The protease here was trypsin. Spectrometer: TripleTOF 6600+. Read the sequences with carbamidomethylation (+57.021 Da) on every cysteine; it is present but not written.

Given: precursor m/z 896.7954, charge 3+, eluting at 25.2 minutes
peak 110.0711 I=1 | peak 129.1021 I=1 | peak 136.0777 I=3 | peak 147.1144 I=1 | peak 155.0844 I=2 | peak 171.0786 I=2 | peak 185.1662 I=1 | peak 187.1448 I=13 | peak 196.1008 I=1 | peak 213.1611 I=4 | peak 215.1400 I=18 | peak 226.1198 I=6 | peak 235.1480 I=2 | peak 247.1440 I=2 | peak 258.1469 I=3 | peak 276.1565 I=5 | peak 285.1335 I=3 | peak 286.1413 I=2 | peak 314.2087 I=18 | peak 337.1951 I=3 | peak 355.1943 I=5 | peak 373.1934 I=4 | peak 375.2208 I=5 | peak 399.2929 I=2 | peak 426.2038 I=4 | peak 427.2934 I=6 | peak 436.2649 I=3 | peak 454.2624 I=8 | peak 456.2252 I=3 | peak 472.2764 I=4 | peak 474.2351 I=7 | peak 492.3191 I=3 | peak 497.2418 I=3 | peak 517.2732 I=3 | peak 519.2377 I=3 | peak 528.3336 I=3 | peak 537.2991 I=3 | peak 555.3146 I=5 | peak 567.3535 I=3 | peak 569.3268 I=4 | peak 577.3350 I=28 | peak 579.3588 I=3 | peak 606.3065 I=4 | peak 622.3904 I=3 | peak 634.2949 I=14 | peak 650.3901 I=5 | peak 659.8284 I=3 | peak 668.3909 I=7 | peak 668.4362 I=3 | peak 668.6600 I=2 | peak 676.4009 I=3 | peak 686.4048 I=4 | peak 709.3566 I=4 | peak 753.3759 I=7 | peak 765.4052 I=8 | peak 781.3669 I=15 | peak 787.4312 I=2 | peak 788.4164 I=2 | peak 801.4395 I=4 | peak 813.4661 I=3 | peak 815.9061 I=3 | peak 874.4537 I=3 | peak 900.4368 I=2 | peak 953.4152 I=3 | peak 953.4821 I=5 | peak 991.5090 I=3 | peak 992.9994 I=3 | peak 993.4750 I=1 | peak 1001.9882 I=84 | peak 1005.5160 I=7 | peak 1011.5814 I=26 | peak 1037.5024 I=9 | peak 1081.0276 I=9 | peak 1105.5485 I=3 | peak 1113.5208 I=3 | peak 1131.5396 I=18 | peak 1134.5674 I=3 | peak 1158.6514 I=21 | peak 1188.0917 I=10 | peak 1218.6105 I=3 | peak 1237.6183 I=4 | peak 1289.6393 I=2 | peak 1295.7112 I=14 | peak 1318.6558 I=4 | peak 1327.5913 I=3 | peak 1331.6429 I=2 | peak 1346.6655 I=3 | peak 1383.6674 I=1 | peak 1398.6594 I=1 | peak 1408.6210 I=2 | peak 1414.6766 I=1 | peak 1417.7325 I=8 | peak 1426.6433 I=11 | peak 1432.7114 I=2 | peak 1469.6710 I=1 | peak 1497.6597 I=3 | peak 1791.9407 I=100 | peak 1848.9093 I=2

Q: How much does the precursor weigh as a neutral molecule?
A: 2687.364 Da [(m/z − 1.00728) × 3].

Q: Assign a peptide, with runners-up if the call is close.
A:
1) TIVLTSAPGAFTPTCTEQHVPGYLK - confident

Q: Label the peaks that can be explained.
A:
147.11  y1
577.34  y5
676.40  y6
813.47  y7
1331.64  y11
1432.71  y12
815.91  y14^2
1848.91  y16
1001.99  y18^2
1037.50  y19^2
1081.03  y20^2
1131.54  y21^2
1188.09  y22^2
1237.62  y23^2
215.14  b2
314.21  b3
427.29  b4
528.33  b5
686.40  b7
129.10  y1-H2O
1414.68  y12-H2O
993.00  y18-H2O^2
993.48  y18-NH3^2
668.39  b7-H2O
187.14  a2
226.12  internal-APG
474.24  internal-PGAFT
110.07  immonium H
136.08  immonium Y

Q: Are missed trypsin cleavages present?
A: The peptide contains none.

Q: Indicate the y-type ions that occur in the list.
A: y1, y5, y6, y7, y11, y12, y14, y16, y18, y19, y20, y21, y22 and y23.